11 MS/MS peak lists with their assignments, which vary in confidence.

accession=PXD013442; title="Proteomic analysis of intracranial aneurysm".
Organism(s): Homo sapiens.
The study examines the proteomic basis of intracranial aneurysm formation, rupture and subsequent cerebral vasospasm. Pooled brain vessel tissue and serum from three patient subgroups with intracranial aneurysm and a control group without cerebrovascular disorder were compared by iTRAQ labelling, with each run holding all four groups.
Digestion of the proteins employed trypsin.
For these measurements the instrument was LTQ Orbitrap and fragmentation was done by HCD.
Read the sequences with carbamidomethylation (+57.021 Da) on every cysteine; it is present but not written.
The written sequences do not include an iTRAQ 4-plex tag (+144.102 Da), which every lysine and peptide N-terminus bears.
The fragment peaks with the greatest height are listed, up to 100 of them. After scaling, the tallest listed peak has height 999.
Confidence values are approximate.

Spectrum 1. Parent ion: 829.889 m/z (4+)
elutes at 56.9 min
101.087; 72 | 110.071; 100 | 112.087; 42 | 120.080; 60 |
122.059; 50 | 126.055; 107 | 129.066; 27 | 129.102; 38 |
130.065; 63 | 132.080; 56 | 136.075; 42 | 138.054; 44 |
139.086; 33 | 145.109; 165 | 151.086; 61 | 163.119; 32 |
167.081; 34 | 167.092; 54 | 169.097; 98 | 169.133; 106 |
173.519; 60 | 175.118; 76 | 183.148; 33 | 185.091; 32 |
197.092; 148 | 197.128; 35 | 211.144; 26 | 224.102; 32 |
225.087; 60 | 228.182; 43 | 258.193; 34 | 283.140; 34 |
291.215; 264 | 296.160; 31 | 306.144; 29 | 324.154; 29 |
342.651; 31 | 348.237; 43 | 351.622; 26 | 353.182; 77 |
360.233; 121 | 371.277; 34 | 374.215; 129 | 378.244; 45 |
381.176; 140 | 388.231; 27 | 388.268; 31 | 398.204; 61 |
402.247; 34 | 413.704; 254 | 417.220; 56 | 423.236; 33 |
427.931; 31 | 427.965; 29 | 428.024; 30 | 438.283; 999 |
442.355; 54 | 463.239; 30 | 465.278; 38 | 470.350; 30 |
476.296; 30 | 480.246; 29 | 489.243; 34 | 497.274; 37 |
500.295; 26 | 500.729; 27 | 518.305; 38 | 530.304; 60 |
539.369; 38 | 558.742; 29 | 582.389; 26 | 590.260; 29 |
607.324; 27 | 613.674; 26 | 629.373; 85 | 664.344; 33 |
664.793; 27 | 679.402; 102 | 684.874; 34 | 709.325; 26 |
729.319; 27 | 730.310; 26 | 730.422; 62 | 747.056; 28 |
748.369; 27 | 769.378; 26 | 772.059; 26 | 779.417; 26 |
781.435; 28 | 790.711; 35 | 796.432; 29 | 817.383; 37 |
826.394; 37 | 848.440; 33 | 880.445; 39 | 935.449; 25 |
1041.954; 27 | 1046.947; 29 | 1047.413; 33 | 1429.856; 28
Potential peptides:
- LLVSMCQGNRDENQSINHQMAQEDAQR	very likely, 85%
Matched intensity: 14%
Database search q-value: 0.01
Source protein: Annexin A7 (ANXA7, P20073)
Residues: 322-348
Ion assignments:
ion	m/z
cleaved tag	145.109
y3	374.215
Imm-H	110.071
y1	175.118
a3	442.355
Imm-R-NH3	112.087
b4-H2O	539.369
y7	817.383
b1	258.193
b2	371.277
y4	489.243
b6	848.440
b3	470.350
y6-NH3	729.319

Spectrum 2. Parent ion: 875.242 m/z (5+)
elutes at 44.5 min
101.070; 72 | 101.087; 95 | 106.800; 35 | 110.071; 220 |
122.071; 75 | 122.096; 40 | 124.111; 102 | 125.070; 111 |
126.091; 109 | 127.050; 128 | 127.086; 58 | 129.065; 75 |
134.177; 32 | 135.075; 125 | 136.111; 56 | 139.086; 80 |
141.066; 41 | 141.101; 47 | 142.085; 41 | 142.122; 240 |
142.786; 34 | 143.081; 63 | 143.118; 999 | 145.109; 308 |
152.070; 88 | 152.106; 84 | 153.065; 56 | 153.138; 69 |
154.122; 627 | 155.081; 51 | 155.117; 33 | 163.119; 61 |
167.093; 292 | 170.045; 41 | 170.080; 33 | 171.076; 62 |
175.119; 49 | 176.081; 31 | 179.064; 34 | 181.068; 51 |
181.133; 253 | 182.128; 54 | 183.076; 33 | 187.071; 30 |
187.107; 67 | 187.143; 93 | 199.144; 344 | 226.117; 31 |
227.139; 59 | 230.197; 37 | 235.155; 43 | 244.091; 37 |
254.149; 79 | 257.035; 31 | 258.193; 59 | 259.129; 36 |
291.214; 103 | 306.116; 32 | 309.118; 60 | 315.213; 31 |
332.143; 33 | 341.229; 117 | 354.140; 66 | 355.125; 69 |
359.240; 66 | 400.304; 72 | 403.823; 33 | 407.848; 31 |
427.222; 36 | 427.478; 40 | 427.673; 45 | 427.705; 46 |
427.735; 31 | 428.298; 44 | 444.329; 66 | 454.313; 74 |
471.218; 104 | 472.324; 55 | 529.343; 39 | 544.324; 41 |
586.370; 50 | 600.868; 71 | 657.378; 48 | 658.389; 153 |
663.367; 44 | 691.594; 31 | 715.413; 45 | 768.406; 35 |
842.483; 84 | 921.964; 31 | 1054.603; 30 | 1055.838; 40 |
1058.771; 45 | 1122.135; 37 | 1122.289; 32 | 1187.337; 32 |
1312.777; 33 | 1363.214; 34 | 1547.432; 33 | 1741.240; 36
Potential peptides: unassigned

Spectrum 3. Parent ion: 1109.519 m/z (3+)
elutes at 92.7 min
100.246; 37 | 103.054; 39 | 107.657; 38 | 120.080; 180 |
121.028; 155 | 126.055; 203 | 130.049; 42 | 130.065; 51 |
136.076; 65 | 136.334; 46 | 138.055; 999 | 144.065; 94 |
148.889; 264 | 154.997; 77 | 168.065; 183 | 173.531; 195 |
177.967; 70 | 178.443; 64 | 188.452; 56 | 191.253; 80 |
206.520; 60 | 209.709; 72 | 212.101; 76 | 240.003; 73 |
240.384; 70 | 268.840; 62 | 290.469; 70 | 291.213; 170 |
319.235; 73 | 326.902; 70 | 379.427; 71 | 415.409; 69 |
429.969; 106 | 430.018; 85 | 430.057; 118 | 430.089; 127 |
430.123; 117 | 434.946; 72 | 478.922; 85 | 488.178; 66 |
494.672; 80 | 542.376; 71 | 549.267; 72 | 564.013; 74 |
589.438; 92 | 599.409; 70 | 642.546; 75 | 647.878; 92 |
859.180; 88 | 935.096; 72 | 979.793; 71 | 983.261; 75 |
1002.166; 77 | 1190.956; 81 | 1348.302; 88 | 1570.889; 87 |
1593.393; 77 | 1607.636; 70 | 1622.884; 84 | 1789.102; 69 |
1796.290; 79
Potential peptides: unidentified

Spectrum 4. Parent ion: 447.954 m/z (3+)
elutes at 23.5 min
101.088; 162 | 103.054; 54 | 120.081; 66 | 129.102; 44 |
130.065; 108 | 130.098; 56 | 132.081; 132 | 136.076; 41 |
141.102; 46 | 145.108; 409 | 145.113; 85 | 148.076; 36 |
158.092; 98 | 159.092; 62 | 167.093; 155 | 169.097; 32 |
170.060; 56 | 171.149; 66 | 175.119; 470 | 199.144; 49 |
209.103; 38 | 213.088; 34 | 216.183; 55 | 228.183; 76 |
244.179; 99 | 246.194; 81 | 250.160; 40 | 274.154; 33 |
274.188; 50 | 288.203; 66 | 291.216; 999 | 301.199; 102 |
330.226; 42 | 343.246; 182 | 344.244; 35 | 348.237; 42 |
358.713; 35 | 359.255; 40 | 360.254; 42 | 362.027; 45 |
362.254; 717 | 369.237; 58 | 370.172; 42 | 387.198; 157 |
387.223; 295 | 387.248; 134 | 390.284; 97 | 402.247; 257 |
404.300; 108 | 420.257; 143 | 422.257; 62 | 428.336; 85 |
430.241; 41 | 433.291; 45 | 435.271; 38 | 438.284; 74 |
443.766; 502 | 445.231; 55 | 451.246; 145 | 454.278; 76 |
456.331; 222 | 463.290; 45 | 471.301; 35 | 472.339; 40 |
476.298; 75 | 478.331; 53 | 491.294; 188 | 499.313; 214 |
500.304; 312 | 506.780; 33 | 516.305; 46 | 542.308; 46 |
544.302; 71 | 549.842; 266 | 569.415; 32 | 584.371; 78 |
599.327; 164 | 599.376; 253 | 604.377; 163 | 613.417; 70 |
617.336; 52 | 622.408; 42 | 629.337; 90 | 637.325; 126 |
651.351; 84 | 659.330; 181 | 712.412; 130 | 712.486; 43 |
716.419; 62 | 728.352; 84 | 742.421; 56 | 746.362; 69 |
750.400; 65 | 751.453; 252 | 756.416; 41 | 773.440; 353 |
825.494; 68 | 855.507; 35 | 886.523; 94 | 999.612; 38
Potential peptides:
- VVLIGGKPDR	very likely, 90%
Matched intensity: 35%
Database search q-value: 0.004
Source protein: Heterogeneous nuclear ribonucleoprotein K (HNRNPK, P61978)
Residues: 192-201
Ion assignments:
ion	m/z
y7²⁺	443.766
y1	175.119
cleaved tag	145.108
y6	773.440
y8²⁺	500.304
y6²⁺	387.223
y9²⁺	549.842
b3	456.331
b2	343.246
y3	387.198
GGK internal	387.248
b1	244.179
y1-NH3	158.092
y7	886.523
a3	428.336
b9²⁺	584.371
y5	716.419
a1	216.183
b7²⁺	478.331
GKPD internal	542.308
y3-NH3	370.172
y6-NH3	756.416
y8	999.612
y5²⁺	358.713
b4	569.415

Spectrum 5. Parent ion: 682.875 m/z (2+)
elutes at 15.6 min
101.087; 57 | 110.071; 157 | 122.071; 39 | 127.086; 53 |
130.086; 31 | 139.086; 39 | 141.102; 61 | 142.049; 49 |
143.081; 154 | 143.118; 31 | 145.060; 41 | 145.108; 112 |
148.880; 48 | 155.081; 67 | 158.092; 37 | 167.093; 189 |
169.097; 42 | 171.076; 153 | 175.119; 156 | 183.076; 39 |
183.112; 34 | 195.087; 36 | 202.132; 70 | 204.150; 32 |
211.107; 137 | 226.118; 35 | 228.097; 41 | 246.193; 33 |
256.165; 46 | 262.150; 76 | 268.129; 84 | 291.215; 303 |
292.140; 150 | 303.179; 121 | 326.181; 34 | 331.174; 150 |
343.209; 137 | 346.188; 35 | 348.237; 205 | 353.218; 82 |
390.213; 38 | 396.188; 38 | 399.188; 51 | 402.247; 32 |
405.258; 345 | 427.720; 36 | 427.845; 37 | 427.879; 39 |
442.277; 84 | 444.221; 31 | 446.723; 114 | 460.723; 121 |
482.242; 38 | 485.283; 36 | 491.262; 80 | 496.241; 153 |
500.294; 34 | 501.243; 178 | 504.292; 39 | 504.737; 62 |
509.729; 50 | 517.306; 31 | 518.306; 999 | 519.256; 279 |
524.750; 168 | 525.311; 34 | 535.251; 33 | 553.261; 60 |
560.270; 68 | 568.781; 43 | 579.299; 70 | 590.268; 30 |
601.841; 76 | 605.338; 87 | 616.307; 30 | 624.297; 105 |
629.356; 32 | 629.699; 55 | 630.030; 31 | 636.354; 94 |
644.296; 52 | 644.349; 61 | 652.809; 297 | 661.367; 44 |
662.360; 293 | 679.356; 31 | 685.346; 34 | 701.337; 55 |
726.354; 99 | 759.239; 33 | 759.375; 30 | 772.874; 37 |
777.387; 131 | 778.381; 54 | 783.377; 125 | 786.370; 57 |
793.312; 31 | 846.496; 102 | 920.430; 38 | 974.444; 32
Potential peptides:
- STGEPLGHVPAR	likely, 80%
Ion assignments:
ion	m/z
b4	519.256
b4-H2O	501.243
Imm-H	110.071
y1	175.119
y3	343.209
cleaved tag	145.108
y8	846.496
y6	636.354
y4	442.277
a4	491.262
b3	390.213
y1-NH3	158.092
y3-NH3	326.181
a1	204.150
b5	616.307

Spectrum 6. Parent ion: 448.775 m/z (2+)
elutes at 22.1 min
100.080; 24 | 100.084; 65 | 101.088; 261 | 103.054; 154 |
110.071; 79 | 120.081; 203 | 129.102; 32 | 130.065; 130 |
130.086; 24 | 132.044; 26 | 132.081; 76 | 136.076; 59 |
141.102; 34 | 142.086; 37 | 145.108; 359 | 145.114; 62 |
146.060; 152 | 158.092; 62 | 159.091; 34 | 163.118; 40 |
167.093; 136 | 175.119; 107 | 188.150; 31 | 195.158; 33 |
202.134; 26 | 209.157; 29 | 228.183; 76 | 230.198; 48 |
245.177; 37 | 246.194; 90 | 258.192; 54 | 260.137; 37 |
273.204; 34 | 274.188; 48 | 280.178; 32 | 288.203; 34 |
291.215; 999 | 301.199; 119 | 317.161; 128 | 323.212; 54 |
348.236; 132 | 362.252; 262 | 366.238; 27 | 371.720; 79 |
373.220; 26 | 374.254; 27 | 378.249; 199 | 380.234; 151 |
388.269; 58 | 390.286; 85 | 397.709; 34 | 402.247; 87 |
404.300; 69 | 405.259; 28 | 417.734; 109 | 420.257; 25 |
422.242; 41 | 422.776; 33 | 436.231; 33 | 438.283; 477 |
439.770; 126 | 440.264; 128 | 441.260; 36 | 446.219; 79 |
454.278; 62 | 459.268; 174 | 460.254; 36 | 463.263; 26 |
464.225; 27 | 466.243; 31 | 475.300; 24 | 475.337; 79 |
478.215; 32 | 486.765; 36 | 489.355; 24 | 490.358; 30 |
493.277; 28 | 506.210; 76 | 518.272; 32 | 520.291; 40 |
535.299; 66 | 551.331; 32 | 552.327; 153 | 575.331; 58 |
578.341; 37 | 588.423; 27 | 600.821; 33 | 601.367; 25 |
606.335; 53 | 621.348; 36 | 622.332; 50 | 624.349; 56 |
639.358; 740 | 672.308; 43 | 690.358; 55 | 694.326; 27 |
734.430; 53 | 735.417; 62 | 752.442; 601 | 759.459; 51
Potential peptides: no reliable match

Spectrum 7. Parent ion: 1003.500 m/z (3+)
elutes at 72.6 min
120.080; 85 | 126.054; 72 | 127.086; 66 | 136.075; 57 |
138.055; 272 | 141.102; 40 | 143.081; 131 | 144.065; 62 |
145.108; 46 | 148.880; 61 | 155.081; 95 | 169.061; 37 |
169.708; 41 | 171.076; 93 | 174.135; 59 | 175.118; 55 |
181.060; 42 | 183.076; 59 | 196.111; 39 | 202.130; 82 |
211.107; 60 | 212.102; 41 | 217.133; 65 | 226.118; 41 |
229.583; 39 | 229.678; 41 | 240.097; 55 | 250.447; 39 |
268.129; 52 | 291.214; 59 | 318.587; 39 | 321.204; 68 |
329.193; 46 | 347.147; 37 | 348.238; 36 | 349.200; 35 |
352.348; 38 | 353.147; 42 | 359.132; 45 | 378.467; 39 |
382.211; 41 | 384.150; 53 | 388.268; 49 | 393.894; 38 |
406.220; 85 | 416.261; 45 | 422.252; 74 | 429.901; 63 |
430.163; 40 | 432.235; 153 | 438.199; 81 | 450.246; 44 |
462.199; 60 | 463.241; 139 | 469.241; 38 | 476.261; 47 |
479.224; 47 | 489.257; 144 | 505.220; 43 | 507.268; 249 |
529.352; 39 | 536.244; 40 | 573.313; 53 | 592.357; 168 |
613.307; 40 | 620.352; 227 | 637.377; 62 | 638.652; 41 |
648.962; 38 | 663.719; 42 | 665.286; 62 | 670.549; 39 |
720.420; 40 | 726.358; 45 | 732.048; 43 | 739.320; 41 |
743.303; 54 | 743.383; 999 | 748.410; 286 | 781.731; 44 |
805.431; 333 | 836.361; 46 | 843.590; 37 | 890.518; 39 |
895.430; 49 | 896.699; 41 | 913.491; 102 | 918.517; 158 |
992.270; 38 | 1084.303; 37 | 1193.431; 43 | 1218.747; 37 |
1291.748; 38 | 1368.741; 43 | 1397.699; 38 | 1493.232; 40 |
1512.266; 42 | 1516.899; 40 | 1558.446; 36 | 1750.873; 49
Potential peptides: unknown

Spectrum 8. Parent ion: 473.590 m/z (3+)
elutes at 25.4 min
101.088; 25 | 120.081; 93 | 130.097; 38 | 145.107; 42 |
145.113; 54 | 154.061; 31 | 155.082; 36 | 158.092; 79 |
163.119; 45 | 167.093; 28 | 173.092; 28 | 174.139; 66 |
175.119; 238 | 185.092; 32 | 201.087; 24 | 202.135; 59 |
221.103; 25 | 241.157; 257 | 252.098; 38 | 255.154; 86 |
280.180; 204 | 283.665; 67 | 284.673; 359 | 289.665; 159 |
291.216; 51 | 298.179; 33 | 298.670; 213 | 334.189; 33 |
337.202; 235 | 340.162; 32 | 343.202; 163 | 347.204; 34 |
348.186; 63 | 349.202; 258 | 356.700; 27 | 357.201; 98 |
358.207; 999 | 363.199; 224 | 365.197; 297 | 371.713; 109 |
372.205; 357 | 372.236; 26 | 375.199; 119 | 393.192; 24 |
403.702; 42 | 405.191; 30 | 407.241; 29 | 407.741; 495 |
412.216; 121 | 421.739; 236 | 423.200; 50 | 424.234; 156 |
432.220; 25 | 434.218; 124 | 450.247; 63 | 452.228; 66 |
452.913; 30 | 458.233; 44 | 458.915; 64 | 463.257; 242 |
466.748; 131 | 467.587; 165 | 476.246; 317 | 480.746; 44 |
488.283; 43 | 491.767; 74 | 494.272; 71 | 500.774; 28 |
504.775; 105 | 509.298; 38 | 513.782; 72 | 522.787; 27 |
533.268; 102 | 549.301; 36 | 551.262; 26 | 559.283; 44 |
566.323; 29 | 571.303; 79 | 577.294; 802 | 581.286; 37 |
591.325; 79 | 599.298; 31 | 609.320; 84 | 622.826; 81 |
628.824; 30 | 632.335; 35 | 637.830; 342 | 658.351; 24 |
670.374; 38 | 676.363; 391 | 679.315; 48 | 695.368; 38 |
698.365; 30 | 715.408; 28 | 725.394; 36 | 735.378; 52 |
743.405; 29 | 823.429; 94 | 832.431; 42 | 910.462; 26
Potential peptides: not identified

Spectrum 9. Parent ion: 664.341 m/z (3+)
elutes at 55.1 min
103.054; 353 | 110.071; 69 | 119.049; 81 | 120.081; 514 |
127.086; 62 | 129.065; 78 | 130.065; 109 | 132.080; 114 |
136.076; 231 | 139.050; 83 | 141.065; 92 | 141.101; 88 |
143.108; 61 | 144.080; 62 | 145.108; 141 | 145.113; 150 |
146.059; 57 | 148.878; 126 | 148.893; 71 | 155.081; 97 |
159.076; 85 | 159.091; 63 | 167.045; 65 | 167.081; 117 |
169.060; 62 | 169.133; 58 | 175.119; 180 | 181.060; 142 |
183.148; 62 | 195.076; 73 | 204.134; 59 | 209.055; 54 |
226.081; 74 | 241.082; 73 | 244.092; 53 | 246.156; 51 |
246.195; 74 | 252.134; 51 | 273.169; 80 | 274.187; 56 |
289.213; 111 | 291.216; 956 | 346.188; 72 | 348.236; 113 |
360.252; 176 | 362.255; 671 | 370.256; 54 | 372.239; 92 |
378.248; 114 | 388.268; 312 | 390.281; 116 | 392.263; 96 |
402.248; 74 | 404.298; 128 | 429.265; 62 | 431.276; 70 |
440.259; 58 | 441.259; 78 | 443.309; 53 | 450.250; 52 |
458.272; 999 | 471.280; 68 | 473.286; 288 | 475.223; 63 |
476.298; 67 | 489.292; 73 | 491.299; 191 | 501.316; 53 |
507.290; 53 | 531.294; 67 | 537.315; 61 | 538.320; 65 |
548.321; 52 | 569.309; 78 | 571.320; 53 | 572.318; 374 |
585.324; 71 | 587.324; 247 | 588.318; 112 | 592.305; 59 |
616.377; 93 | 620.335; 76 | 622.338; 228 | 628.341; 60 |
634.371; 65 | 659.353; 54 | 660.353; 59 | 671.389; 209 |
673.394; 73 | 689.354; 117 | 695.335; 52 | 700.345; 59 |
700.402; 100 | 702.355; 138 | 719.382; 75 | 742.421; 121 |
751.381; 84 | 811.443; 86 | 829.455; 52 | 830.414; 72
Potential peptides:
- QLGEVASFGGSNIEPSVR	very likely, 85%
Matched intensity: 25%
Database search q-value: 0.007
Source protein: Dystrophin (DMD, P11532)
Residues: 3247-3264
Ion assignments:
ion	m/z
y4	458.272
Imm-F	120.081
b4	572.318
y5	587.324
b5	671.389
y1	175.119
b6	742.421
y6	700.402
b7-H2O	811.443
b1	273.169
y5-H2O	569.309
y4-H2O	440.259
y2	274.187
b7	829.455

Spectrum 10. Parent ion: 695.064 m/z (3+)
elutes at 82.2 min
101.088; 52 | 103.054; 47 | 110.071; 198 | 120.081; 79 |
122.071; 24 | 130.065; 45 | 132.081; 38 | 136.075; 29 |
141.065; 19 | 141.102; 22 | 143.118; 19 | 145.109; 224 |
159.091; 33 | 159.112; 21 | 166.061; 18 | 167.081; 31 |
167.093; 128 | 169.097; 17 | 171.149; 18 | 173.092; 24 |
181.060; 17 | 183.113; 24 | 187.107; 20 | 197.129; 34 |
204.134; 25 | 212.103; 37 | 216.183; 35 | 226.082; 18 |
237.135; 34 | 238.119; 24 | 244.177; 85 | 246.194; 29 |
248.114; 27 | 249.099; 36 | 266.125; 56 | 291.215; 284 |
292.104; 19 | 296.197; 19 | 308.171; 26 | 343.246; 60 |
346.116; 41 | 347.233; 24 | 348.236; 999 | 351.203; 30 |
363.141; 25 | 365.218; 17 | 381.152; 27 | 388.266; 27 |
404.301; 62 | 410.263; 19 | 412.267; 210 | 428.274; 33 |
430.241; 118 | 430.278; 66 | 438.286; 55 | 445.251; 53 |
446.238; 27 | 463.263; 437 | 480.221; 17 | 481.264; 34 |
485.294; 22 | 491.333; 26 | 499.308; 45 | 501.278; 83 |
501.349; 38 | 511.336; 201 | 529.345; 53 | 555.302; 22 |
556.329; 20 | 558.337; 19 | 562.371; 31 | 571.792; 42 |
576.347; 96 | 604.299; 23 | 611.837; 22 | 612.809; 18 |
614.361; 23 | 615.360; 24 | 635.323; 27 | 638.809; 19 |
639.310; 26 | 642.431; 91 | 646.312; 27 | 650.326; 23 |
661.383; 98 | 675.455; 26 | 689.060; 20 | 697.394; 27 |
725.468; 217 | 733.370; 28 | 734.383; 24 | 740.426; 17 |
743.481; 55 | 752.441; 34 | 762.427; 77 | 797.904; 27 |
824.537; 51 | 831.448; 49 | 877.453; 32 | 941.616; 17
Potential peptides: unidentified

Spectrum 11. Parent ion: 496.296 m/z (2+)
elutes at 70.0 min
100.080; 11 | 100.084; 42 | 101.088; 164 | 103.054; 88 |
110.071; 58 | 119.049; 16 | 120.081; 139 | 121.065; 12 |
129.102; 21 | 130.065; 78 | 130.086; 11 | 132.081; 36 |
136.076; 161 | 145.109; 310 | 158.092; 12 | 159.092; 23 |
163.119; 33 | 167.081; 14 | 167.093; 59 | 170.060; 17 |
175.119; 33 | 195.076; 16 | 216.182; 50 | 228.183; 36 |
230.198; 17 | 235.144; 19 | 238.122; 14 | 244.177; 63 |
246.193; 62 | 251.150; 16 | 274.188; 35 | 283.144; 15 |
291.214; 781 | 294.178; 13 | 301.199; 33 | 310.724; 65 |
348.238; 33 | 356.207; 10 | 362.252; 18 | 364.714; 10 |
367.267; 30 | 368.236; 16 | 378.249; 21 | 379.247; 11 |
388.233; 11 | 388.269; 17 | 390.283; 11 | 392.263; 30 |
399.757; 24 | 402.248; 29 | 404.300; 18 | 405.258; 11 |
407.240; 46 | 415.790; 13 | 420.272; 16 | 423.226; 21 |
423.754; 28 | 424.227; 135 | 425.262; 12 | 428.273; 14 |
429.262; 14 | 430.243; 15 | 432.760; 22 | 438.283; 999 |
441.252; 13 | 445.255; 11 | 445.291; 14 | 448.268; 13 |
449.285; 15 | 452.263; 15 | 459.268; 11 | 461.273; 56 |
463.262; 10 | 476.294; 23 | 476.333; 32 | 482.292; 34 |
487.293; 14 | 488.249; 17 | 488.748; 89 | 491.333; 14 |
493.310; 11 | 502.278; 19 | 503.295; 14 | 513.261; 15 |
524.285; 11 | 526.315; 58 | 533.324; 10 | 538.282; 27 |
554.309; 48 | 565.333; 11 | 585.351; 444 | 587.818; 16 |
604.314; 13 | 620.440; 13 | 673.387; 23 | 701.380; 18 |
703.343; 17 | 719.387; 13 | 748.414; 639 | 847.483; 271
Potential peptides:
- VGASAGGGK	toss-up, 50%
Ion assignments:
ion	m/z
y1	291.214
y8	748.414
cleaved tag	145.109
b1	244.177
a1	216.182
y1-NH3	274.188
b2	301.199
y2	348.238
y7-H2O	673.387
b8	701.380
parent-H2O²⁺	487.293
b4-H2O	441.252
y3	405.258
y4-NH3	445.255
b4	459.268
y3-NH3	388.233
y5	533.324